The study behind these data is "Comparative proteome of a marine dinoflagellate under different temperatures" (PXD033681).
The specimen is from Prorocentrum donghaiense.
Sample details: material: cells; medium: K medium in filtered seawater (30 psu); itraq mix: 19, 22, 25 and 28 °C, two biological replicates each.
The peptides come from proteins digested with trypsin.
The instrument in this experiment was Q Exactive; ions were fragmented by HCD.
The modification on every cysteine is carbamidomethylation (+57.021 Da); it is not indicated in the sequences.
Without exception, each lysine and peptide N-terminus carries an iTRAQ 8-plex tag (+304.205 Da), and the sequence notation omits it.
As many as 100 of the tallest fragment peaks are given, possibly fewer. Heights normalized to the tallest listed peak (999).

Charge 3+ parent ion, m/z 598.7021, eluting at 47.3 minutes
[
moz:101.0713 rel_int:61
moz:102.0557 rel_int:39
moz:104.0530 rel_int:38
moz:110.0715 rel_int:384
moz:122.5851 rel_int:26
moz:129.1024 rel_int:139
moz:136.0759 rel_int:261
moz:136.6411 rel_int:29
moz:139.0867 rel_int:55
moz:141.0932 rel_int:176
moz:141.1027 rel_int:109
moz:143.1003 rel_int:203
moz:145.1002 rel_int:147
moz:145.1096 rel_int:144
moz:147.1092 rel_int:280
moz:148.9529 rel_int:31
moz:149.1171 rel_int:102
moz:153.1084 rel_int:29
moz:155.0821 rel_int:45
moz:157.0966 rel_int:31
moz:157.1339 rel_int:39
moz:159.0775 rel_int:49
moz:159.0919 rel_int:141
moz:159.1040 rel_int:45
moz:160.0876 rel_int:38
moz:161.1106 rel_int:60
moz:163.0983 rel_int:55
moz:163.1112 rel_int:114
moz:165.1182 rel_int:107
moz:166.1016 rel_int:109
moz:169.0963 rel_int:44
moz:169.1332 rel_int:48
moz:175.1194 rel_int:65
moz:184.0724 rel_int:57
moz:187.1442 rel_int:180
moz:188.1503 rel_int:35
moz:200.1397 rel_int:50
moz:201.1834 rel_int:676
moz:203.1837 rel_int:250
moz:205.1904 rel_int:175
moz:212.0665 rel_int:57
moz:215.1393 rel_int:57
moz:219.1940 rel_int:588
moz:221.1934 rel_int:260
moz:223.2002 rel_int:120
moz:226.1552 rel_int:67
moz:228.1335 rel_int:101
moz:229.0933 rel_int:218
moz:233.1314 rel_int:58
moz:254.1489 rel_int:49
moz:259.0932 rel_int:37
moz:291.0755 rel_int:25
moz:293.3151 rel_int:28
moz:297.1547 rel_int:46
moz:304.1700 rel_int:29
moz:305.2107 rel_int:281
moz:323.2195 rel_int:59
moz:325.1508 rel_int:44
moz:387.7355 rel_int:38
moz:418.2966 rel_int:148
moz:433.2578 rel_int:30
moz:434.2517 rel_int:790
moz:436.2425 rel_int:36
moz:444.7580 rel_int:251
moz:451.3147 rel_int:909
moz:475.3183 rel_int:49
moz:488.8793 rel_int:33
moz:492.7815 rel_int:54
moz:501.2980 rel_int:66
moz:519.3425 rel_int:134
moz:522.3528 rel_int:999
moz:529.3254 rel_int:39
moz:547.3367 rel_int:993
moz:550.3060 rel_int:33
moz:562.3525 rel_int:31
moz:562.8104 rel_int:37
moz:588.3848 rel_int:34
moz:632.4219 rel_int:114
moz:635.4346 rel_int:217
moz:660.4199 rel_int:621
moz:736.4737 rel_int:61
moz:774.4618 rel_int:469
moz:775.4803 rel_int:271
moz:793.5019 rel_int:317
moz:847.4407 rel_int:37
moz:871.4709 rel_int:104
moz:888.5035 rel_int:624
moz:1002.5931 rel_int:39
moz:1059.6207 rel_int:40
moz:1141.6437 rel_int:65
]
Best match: ELINNLGTIAK - 0.99
Elemental formula: C66[13C]14H140N20[15N]2O23 | Theoretical neutral mass: 1793.0872 Da | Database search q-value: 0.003 | Measured neutral mass: 1793.084 Da
Identified fragments:
- Imm-E, 102.06
- internal TI-CO, 187.14
- internal IN-CO, 200.14
- internal TI, 215.14
- internal IN, 228.13
- internal NN, 229.09
- cleaved tag, 305.21
- b1, 434.25
- y1, 451.31
- a2, 519.34
- y2, 522.35
- b2-H2O, 529.33
- b2, 547.34
- a3, 632.42
- y3, 635.43
- b3, 660.42
- b4, 774.46
- y5, 793.50
- b5-NH3, 871.47
- b5, 888.50
- b8-H2O, 1141.64